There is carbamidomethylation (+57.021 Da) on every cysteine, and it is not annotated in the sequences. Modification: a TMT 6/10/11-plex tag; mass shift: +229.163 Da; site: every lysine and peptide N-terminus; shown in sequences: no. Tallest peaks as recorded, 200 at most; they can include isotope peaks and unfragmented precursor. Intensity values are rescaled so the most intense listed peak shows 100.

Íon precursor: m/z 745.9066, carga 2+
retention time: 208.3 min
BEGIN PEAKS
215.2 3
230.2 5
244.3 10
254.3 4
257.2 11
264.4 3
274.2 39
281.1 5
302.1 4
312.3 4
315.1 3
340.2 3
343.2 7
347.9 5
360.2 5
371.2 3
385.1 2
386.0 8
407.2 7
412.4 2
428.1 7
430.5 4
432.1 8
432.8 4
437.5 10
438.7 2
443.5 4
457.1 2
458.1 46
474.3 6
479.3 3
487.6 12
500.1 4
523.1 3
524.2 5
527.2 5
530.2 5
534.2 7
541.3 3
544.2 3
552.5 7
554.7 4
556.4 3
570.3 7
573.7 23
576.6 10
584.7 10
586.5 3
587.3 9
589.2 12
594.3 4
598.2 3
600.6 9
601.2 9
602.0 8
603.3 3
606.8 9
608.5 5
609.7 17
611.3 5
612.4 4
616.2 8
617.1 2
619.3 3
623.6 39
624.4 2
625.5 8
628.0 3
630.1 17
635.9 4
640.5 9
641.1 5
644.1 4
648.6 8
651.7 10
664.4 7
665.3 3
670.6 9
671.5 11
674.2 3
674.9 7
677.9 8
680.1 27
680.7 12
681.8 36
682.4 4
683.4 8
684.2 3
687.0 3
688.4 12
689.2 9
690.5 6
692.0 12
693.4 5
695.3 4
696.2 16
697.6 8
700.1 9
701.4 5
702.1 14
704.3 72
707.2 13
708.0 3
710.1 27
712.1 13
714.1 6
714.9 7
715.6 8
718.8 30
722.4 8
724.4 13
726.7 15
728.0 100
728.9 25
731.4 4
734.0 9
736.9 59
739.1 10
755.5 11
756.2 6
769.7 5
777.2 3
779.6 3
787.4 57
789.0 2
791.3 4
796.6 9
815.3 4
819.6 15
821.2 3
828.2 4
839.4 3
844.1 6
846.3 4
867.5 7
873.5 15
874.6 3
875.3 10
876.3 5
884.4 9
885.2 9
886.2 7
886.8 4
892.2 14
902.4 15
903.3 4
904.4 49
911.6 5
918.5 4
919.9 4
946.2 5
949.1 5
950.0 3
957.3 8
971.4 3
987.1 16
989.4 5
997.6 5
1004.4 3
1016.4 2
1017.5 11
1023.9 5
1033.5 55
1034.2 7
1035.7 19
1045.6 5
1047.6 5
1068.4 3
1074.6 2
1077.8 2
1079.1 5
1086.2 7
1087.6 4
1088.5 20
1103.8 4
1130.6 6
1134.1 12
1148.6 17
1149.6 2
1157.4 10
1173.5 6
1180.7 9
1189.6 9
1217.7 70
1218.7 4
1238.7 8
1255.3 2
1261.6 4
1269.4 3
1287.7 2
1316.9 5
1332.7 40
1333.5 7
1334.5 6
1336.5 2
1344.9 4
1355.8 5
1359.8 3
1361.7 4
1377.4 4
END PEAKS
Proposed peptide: LDMDSIIAEVR - almost certain
PTMs: only the fixed ones | Formula: C61[13C]4H112N15[15N]O21S | Mass error: -1.8 ppm | Matched intensity: 30% | Cleavages seen: 9 of 10 | Neutral mass: 1489.799 Da | Termini: one end was not made by the enzyme
Peak annotations: b4 704.3, b9 1217.7, prec-H2O^2+ 736.9, y7 787.4, y9 1033.5, b6 904.4, b2 458.1, y2 274.2, b8 1088.5, y10 1148.6, y8 902.4, b3 589.2, y2-NH3 257.2, b7 1017.5, y5 587.3, a9 1189.6, y6-NH3 683.4, b1 343.2, y5-NH3 570.3, y4 474.3, y8 M+1 903.3, b5 791.3, b9 M+1 1218.7, y6-H2O 682.4, y6-NH3 M+1 684.2, y10 M+1 1149.6

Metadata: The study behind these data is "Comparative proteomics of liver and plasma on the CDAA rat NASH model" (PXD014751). The sample comes from Rattus norvegicus. The sample: strain: Han Wistar (RjHan:WI); time: 12 weeks on diet; diet: CDAA and CSAA animals mixed in one TMT plex. Digestion: trypsin. The instrument in this experiment was Orbitrap Fusion Lumos; ions were fragmented by CID. Fragment m/z values are accurate only to about 0.5.